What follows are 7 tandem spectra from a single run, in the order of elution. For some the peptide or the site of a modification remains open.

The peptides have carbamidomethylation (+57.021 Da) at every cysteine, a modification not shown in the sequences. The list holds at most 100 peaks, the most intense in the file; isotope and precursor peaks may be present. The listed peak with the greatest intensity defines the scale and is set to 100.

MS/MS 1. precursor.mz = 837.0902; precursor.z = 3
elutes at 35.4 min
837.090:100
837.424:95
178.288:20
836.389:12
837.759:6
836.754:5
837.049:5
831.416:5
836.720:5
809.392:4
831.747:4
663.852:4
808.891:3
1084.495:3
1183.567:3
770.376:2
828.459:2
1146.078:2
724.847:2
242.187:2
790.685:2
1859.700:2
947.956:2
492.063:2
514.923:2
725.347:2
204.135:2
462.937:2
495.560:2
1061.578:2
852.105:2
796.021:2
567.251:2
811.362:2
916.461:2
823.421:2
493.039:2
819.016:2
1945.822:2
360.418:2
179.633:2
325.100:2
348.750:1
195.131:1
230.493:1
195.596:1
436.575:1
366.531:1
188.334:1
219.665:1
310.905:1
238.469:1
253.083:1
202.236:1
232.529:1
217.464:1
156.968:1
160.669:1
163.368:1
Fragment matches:
y2 +GK: 204.135
y6: 770.376
y9 +NAE: 1084.495
y10 +V: 1183.567
y12++ +HQ: 724.847
y14++ +PA: 808.891
b10: 1061.578
b12++ +HQ: 663.852
prec-NH3+++: 831.416
prec+++: 837.090
internal EFFE[+14.0157]: 567.251
y12++ 13C: 725.347
y14++ 13C: 809.392
prec-NH3+++ 13C: 831.747
prec+++ 13C: 837.424
prec+++ 13C2: 837.759
Top candidate: GKEQHVTIPAHQVNAEFFE[+14.0157]EGK
Assignment confidence: 0.20
Not ruled out: GKEQHVTIPAHQVNAEFFEE[+14.0157]GK (confidence 0.20)
The doubt is over which residue is modified.

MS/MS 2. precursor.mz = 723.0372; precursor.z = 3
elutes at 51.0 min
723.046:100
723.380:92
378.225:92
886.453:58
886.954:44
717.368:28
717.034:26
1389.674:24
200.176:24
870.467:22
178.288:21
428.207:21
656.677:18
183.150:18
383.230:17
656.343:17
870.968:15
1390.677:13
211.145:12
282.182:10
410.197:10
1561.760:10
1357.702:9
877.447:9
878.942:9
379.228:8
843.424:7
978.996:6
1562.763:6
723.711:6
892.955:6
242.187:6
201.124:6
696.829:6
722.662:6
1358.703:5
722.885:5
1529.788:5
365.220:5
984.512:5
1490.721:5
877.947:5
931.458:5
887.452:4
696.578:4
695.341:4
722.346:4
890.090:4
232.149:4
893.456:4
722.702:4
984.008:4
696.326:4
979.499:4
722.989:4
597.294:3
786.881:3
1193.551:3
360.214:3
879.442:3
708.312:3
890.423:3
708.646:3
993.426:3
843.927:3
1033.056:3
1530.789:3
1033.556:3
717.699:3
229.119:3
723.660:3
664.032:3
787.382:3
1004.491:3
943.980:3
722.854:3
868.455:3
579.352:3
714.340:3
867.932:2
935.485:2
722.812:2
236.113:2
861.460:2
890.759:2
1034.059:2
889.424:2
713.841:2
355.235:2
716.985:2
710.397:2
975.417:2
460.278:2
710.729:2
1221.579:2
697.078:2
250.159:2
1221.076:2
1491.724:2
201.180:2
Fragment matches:
y13++: 786.881
y14++ +I: 843.424
y15++ +A: 878.942
y16++ +L: 935.485
y17++ +P: 984.008
y17+++: 656.343
y2-NH3: 201.124
prec-H2O+++: 717.034
y17+++ 13C: 656.677
prec-H2O+++ 13C: 717.368
prec-H2O+++ 13C2: 717.699
y13++ 13C: 787.382
y14++ 13C: 843.927
y15++ 13C: 879.442
y17++ 13C: 984.512
Top candidate: EAPLAIE[+14.0157]LDHDKVMNMQAK
Assignment confidence: 0.15
Not ruled out: EAPLAIELDHD[+14.0157]KVMNMQAK (confidence 0.10); EAPLAIELD[+14.0157]HDKVMNMQAK (confidence 0.05)
The doubt is over which residue is modified.

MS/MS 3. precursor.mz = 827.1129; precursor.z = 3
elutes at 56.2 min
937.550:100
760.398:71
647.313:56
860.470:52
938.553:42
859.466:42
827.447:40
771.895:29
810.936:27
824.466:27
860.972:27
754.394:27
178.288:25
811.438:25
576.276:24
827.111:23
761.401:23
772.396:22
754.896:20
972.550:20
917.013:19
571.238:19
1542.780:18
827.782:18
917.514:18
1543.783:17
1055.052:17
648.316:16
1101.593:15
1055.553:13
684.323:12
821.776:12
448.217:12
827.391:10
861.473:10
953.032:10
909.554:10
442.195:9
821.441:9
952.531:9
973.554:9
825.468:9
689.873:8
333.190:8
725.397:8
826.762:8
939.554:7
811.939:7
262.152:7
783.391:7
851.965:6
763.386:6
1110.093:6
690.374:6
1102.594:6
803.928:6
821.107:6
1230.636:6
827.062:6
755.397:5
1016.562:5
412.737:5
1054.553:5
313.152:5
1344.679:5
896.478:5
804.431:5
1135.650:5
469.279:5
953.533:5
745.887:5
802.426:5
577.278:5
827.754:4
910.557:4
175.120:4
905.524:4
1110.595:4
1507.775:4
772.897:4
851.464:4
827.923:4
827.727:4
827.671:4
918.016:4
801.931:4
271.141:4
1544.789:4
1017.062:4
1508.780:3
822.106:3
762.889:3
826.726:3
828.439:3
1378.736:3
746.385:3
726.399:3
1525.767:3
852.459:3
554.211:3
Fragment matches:
y1 +R: 175.120
y2 +S: 262.152
y3 +A: 333.190
y4 +D: 448.217
y5 +Q: 576.276
y6 +A: 647.313
y7 +I: 760.398
y8 +V: 859.466
y9 +L: 972.550
y10 +E: 1101.593
y11 +E: 1230.636
y12 +N: 1344.679
y14 +PT: 1542.780
y14++: 771.895
b7: 725.397
b8 +V: 824.466
b8++: 412.737
b9 +I: 937.550
b9++: 469.279
b11 +PT: 1135.650
b13 +NE: 1378.736
b13++: 689.873
b14 +E: 1507.775
b14++: 754.394
b15++ +L: 810.936
b16++ +V: 860.470
b17++ +I: 917.013
b18++ +A: 952.531
b19++ +Q: 1016.562
y14-NH3: 1525.767
y14-H2O++: 762.889
y14-NH3++: 763.386
b14-NH3++: 745.887
b15-H2O++: 801.931
b15-NH3++: 802.426
b16-H2O++: 851.464
b16-NH3++: 851.965
a9: 909.554
prec-H2O+++: 821.107
prec+++: 827.111
internal PTN: 313.152
internal PTNE: 442.195
internal PTNEE: 571.238
internal PTNEEL: 684.323
y5 13C: 577.278
y6 13C: 648.316
b13++ 13C: 690.374
b7 13C: 726.399
b14-NH3++ 13C: 746.385
b14++ 13C: 754.896
b14++ 13C2: 755.397
y7 13C: 761.401
y14++ 13C: 772.396
y14++ 13C2: 772.897
b15++ 13C: 811.438
b15++ 13C2: 811.939
prec-H2O+++ 13C: 821.441
prec-H2O+++ 13C2: 821.776
prec-H2O+++ 13C3: 822.106
b8 13C: 825.468
prec+++ 13C: 827.447
b16-NH3++ 13C: 852.459
b16++ 13C: 860.972
b16++ 13C2: 861.473
a9 13C: 910.557
b17++ 13C: 917.514
b17++ 13C2: 918.016
b9 13C: 938.553
b9 13C2: 939.554
b18++ 13C: 953.032
b18++ 13C2: 953.533
y9 13C: 973.554
b19++ 13C: 1017.062
y10 13C: 1102.594
b14 13C: 1508.780
y14 13C: 1543.783
y14 13C2: 1544.789
Top candidate: E[+14.0157]GTRPAVVIPTNEELVIAQDASR
Assignment confidence: 0.55
Not ruled out: EGTR[+14.0157]PAVVIPTNEELVIAQDASR (confidence 0.30)
The doubt is over which residue is modified.

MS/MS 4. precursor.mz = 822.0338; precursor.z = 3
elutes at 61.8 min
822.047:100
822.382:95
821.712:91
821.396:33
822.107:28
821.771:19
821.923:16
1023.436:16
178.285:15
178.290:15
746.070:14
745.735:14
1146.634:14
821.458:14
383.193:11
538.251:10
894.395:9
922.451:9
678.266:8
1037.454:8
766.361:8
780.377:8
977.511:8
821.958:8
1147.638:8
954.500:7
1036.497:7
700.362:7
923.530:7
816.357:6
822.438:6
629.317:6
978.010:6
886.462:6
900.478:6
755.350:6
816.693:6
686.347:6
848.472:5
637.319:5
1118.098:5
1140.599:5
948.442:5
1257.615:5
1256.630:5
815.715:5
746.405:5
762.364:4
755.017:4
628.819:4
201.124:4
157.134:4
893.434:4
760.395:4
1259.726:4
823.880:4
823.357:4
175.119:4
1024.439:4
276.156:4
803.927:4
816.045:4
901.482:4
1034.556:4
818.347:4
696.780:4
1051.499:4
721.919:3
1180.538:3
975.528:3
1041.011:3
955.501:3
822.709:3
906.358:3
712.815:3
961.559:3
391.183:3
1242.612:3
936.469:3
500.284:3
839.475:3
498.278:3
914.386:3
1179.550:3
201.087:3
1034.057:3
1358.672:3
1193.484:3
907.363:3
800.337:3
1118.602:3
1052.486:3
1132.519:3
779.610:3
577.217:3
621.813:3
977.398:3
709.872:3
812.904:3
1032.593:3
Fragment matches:
y2 +EK: 276.156
y3 +D: 391.183
y4 +F: 538.251
y5 +V: 637.319
y6 +E: 766.361
y8 +GV: 922.451
y9 +N: 1036.497
y10 +E[+14.0157]: 1179.550
b8: 894.395
b9 +E: 1023.436
b14++: 800.337
b16++ +VE: 914.386
b18++ +VF: 1037.454
y12-NH3++: 712.815
prec-NH3+++: 816.357
prec-NH3+++ 13C: 816.693
b9 13C: 1024.439
Top candidate: VHDLNEDAEFDE[+14.0157]NGVEVFDEK
Assignment confidence: 0.55
Not ruled out: VHDLNEDAEFDENGVE[+14.0157]VFDEK (confidence 0.30)
The doubt is over which residue is modified.

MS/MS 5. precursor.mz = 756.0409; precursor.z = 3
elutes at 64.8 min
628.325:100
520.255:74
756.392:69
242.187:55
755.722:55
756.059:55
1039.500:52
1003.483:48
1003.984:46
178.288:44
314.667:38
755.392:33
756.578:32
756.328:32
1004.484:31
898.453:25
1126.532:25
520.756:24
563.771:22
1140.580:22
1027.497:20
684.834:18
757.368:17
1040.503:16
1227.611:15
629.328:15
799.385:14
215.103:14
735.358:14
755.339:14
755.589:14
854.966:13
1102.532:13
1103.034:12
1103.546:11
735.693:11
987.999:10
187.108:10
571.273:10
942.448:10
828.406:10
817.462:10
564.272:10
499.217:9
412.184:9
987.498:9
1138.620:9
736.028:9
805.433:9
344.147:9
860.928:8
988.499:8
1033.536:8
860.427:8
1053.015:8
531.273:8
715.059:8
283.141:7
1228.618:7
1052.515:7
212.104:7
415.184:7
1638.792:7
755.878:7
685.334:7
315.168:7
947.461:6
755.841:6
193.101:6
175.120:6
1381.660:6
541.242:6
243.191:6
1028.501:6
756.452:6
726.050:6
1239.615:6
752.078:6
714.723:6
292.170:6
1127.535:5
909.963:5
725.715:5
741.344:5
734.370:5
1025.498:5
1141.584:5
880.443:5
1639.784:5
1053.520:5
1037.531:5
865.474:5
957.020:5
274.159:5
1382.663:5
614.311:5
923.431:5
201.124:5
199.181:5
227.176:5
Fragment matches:
y1 +R: 175.120
y4 +PVC: 531.273
y5 +P: 628.325
y5++: 314.667
y7 +AE: 828.406
y8 +N: 942.448
y9 +P: 1039.500
y9++: 520.255
y10 +S: 1126.532
y10++: 563.771
y11 +I: 1239.615
y12++ +E: 684.834
y13++ +V: 734.370
b2 +AE[+14.0157]: 215.103
b3 +E: 344.147
b4 +A: 415.184
b6 +GV: 571.273
b8 +DL: 799.385
b9 +V: 898.453
b10 +E: 1027.497
b11 +I: 1140.580
b12 +S: 1227.611
b16: 1638.792
b9-H2O: 880.443
a2: 187.108
internal IS: 201.124
internal PN: 212.104
internal PNA: 283.141
internal PNAE: 412.184
y5++ 13C: 315.168
y9++ 13C: 520.756
y10++ 13C: 564.272
y5 13C: 629.328
y12++ 13C: 685.334
b10 13C: 1028.501
y9 13C: 1040.503
y10 13C: 1127.535
b11 13C: 1141.584
b12 13C: 1228.618
b16 13C: 1639.784
Top candidate: AE[+14.0157]EAGVDLVEISPNAEPPVCR
Assignment confidence: 0.85

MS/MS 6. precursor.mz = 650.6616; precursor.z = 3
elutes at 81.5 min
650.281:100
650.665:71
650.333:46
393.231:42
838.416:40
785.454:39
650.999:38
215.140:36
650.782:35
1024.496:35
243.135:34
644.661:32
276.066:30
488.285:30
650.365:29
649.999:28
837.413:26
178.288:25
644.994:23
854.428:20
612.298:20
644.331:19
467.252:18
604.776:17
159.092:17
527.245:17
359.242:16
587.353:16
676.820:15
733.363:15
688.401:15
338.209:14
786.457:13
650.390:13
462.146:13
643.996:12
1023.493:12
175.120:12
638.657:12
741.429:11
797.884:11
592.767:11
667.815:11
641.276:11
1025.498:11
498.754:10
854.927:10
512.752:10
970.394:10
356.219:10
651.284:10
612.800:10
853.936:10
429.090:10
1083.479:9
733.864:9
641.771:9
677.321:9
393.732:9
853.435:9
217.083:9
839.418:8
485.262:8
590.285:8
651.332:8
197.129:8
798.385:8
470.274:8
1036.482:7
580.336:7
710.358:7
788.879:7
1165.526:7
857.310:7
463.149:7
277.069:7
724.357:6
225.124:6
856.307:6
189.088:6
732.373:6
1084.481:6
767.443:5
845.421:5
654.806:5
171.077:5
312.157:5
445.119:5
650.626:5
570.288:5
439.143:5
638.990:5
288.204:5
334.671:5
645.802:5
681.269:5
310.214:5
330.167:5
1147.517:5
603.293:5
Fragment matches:
y1 +R: 175.120
y2 +L: 288.204
y3 +A: 359.242
y4 +E: 488.285
y5 +V: 587.353
y6 +T: 688.401
y7 +P: 785.454
y7++: 393.231
y9++ +D[+23.9581]E: 527.245
y11++ +GL: 612.298
y12++ +E: 676.820
y13++ +I: 733.363
y14++ +E: 797.884
y15++ +L: 854.428
b2 +EL: 243.135
b3 +L: 356.219
b4 +E: 485.262
b9: 1036.482
b10 +E: 1165.526
y4-H2O: 470.274
y7-H2O: 767.443
y11-H2O++: 603.293
y12-H2O++: 667.815
y13-H2O++: 724.357
y14-H2O++: 788.879
y15-H2O++: 845.421
b2-H2O: 225.124
b3-H2O: 338.209
b4-H2O: 467.252
b5-H2O: 580.336
b10-H2O: 1147.517
a2: 215.140
prec-H2O+++: 644.661
prec+++: 650.665
internal TVE-H2O: 312.157
internal TVE: 330.167
internal EGLD[+23.9581]: 439.143
y7++ 13C: 393.732
y11++ 13C: 612.800
prec-H2O+++ 13C: 644.994
prec+++ 13C: 650.999
prec+++ 13C2: 651.332
y12++ 13C: 677.321
y13++ 13C: 733.864
y7 13C: 786.457
y14++ 13C: 798.385
y15++ 13C: 854.927
Top candidate: ELLEIEGLDEPTVEALR with an aluminium ion in place of three protons (+23.958 Da) (unlocalised)
Assignment confidence: 0.90

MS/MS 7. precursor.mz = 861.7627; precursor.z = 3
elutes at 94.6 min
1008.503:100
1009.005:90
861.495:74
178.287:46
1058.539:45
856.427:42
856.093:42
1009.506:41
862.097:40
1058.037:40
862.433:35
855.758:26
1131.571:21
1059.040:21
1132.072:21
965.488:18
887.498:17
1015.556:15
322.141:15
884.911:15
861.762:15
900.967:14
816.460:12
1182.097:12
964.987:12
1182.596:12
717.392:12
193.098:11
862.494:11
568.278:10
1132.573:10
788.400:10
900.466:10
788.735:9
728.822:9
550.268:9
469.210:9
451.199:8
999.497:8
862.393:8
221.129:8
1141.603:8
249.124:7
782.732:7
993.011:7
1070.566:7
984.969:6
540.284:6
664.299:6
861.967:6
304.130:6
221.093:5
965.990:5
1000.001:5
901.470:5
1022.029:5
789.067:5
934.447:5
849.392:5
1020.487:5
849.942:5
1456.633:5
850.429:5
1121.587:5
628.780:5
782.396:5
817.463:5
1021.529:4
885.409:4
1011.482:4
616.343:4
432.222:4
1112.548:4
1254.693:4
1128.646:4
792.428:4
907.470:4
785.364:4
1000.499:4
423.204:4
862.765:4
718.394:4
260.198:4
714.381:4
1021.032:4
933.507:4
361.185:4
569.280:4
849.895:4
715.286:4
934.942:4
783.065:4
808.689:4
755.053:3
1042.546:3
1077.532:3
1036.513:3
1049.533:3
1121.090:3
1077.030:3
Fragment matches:
y2 +LK: 260.198
y5++ +NW[+31.9898]E: 361.185
y7 +LV: 933.507
y8 +H: 1070.566
y9 +A: 1141.603
y10 +I: 1254.693
y13++ +TEV: 792.428
y14++ +D: 849.942
y15++ +T: 900.466
y16++ +E: 964.987
y17++ +S: 1008.503
y18++ +V: 1058.037
y19++ +F: 1131.571
y20++ +T: 1182.097
y20+++: 788.400
b2 +GY: 221.093
b3 +T: 322.141
b4 +F: 469.210
b5 +V: 568.278
y17-H2O++: 999.497
y18-NH3++: 1049.533
b3-H2O: 304.130
b4-H2O: 451.199
b5-H2O: 550.268
a2: 193.098
a5: 540.284
prec-H2O+++: 855.758
prec+++: 861.762
internal TF-CO: 221.129
internal TF: 249.124
b5 13C: 569.280
y20+++ 13C: 788.735
y20+++ 13C2: 789.067
prec-H2O+++ 13C: 856.093
prec-H2O+++ 13C2: 856.427
prec+++ 13C: 862.097
prec+++ 13C2: 862.433
prec+++ 13C3: 862.765
y15++ 13C: 900.967
y15++ 13C2: 901.470
y16++ 13C: 965.488
y16++ 13C2: 965.990
y17-H2O++ 13C: 1000.001
y17-H2O++ 13C2: 1000.499
y17++ 13C: 1009.005
y17++ 13C2: 1009.506
y18++ 13C: 1058.539
y18++ 13C2: 1059.040
y19++ 13C: 1132.072
y19++ 13C2: 1132.573
y20++ 13C: 1182.596
Top candidate: GYTFVSETDTEVIAHLVNW[+31.9898]ELK
Assignment confidence: 0.85

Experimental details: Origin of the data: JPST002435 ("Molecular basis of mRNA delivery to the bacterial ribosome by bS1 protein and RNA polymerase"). The sample was taken from Escherichia coli. Conditions of this sample: fraction: peptide SEC fraction 8. Digestion was done with trypsin. Acquired on Orbitrap Fusion Lumos with HCD.